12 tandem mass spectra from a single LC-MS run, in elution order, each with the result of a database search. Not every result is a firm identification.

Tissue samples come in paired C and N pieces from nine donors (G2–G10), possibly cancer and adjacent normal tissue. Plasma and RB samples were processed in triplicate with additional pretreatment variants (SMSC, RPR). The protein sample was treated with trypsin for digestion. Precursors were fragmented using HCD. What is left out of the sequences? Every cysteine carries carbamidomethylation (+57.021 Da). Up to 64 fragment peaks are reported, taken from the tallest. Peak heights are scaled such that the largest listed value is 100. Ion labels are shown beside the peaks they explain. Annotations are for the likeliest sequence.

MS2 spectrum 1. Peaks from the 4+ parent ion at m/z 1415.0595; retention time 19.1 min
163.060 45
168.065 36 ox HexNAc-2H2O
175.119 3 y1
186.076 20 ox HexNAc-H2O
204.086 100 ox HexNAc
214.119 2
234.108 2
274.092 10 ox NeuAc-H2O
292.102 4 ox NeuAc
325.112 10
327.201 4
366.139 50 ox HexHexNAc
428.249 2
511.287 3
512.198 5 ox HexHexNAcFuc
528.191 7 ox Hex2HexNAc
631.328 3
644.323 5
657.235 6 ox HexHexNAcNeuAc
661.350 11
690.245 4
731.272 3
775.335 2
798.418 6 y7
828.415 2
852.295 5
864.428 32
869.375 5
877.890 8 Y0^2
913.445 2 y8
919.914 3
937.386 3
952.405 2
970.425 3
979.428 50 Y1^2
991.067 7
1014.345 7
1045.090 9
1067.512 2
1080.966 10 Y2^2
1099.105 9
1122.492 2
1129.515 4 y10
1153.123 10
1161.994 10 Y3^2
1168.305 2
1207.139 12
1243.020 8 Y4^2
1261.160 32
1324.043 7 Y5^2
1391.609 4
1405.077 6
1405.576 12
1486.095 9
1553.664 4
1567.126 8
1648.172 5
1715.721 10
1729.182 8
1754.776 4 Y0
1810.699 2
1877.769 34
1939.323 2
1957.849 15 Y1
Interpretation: GYYNQSEDGSHTLQR plus an N-glycan near 3900 Da; its composition is open, taking the precursor as the M+2 isotope peak
Chance of being right: 0.90

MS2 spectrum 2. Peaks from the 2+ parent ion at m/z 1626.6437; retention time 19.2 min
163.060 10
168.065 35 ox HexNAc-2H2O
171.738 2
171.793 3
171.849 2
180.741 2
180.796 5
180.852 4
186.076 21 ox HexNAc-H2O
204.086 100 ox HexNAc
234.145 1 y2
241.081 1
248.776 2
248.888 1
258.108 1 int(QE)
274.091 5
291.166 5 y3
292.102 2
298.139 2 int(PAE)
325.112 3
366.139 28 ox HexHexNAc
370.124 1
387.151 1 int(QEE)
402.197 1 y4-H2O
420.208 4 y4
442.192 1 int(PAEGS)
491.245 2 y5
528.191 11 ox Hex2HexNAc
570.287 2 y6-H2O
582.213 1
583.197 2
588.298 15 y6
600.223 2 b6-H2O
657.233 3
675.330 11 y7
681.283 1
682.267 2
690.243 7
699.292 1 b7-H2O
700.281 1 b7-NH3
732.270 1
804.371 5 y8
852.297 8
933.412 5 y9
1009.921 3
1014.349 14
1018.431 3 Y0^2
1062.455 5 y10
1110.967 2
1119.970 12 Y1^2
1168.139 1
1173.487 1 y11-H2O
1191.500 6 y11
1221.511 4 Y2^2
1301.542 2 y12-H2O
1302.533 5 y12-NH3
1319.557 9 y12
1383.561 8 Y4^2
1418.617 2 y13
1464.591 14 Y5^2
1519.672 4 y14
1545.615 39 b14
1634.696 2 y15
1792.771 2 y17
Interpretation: ENGTDTVQEEEESPAEGSK carrying about 1216 Da of N-glycan of unsettled composition
Chance of being right: 0.90

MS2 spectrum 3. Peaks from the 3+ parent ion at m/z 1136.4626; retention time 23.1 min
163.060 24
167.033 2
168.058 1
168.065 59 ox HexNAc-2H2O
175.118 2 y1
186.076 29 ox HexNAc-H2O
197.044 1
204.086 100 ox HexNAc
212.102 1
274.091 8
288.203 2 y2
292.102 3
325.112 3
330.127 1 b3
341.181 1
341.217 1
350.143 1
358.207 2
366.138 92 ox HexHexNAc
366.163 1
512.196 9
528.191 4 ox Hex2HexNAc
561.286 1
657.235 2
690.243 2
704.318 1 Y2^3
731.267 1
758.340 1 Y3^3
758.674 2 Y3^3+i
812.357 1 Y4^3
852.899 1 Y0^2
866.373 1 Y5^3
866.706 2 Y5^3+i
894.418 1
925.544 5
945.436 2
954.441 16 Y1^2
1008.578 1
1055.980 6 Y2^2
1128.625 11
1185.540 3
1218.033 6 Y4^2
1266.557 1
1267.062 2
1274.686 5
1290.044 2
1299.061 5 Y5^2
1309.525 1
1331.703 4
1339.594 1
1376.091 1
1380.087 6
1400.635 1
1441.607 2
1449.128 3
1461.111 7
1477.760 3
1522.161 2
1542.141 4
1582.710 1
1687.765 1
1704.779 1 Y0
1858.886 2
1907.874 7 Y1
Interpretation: EEAMLYHNQTAELR with an N-glycan of about 1703 Da, composition not settled
Chance of being right: 0.90

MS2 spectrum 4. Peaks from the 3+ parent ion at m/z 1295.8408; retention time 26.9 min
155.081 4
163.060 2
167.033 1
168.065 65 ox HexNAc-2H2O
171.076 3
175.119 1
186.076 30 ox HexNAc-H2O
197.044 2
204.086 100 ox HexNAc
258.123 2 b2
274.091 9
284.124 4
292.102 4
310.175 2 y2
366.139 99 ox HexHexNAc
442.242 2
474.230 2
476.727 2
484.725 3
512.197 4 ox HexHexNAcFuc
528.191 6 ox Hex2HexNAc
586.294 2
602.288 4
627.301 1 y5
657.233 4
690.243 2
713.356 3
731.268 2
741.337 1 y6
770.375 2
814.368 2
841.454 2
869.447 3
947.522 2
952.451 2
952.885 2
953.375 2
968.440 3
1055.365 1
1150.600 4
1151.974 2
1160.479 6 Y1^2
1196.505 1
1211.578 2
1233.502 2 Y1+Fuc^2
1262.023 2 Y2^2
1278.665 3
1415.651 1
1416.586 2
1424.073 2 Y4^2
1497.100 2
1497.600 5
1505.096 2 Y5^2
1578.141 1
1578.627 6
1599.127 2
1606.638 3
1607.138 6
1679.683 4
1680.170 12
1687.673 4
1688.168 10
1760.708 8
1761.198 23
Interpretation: AWGTPCEM[Oxidation]CPAVNTSEYK, glycosylated (about 1769 Da of glycan, composition uncertain)
Chance of being right: 0.90

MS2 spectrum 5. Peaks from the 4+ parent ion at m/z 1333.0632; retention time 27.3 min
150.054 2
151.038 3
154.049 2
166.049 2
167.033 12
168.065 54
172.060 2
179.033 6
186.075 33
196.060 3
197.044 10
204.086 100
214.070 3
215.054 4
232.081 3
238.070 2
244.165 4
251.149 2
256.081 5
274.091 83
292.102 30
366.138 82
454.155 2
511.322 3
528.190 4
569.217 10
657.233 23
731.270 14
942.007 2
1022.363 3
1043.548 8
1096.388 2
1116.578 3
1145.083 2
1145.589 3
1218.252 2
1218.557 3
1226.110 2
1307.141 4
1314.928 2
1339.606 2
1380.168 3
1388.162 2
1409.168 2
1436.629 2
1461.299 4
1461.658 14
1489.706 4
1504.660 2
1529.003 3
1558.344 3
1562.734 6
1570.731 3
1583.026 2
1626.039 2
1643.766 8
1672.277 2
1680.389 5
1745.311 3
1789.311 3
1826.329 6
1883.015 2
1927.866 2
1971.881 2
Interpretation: unknown

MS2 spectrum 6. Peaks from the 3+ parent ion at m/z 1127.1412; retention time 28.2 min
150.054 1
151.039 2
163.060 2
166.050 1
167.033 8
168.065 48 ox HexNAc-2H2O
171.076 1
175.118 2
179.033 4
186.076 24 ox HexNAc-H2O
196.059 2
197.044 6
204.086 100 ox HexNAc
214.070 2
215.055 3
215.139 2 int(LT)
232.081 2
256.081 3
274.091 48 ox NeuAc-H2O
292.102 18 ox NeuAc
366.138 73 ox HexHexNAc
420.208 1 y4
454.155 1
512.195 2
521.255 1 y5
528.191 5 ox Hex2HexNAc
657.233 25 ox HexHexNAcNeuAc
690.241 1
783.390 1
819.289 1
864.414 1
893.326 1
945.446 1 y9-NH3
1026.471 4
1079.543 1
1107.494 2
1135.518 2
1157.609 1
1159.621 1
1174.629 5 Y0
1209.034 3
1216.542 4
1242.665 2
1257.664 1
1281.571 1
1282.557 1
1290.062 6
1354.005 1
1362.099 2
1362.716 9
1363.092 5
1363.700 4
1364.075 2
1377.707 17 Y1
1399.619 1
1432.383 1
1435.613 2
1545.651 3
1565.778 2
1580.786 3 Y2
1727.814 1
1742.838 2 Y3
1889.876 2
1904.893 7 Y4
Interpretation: IVDVNLTSEGK with an N-glycan of about 2205 Da, composition not settled
Chance of being right: 0.90

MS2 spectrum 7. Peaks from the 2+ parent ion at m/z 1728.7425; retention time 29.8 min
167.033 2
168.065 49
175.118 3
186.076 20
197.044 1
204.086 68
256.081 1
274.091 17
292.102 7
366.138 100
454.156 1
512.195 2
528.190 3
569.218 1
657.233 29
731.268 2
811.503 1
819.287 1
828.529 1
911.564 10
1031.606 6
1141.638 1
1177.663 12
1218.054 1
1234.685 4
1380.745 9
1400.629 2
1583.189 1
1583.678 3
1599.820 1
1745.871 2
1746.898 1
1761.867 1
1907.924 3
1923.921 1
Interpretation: unidentified

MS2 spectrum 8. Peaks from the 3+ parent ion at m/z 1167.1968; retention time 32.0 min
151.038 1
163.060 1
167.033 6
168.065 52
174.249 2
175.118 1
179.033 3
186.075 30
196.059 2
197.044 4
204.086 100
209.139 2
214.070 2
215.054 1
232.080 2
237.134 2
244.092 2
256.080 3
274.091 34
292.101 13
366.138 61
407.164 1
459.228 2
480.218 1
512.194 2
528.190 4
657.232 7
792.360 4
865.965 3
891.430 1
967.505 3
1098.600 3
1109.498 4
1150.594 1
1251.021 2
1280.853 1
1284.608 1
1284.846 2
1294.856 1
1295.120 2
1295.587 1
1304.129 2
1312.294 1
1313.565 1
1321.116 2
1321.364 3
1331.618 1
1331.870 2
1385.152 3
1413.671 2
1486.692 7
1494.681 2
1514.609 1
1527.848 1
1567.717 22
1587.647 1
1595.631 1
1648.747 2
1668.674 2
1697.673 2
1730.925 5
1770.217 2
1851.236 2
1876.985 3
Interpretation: no confident match

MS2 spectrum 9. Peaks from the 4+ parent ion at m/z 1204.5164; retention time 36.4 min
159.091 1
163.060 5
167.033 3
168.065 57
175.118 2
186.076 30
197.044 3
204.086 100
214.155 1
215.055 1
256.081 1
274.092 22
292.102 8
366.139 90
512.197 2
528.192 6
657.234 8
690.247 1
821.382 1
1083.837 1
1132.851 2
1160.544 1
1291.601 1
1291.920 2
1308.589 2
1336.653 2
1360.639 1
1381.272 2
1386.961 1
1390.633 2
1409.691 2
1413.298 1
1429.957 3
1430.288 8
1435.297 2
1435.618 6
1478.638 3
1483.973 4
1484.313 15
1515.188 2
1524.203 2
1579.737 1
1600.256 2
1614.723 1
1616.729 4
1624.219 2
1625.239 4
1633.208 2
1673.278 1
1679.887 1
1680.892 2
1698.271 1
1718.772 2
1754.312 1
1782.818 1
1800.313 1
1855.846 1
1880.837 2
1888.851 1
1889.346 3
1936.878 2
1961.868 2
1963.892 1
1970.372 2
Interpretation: no reliable match

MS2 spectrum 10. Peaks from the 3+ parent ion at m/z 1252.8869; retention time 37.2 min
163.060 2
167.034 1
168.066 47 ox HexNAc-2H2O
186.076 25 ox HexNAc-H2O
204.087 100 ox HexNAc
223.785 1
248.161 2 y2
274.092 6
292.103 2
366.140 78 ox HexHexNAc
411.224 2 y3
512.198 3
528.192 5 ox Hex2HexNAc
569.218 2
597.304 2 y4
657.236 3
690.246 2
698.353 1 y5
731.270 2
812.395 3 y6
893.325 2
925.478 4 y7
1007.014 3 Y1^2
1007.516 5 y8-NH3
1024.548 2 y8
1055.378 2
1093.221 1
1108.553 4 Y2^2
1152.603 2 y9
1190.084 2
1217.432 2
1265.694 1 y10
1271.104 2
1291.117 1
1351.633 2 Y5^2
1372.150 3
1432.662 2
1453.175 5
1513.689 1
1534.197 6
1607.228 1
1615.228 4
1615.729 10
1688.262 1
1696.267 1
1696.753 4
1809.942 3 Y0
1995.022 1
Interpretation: LNDTTLQVLNTWYTK with an N-glycan of about 1947 Da, composition not settled
Chance of being right: 0.90

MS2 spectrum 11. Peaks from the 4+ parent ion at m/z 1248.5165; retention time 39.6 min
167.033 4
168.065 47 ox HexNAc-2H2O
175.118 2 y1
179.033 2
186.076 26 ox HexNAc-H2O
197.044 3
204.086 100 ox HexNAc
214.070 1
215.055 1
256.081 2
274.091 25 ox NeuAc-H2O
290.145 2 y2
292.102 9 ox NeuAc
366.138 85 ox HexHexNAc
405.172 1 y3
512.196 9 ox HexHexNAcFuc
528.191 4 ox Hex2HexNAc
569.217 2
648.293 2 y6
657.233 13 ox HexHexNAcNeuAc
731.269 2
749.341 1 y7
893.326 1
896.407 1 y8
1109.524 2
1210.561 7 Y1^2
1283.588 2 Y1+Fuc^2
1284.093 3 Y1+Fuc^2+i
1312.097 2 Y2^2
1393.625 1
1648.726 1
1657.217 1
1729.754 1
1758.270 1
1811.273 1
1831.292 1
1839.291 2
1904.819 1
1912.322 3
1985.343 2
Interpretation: SLGSGGSVSQLFSNFTGSVDDR plus an N-glycan near 2774 Da; its composition is open
Chance of being right: 0.90

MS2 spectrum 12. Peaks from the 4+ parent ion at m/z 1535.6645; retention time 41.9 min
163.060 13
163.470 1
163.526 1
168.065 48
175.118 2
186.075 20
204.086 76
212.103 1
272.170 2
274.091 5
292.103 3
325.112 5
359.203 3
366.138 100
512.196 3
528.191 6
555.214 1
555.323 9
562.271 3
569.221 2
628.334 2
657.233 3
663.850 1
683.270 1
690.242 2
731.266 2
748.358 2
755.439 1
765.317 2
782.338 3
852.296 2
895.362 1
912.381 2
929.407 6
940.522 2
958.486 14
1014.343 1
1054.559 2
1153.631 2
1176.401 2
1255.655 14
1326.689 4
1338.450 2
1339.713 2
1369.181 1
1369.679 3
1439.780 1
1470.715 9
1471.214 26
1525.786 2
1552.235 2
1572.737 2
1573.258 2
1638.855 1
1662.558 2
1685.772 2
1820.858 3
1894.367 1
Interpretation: no peptide assigned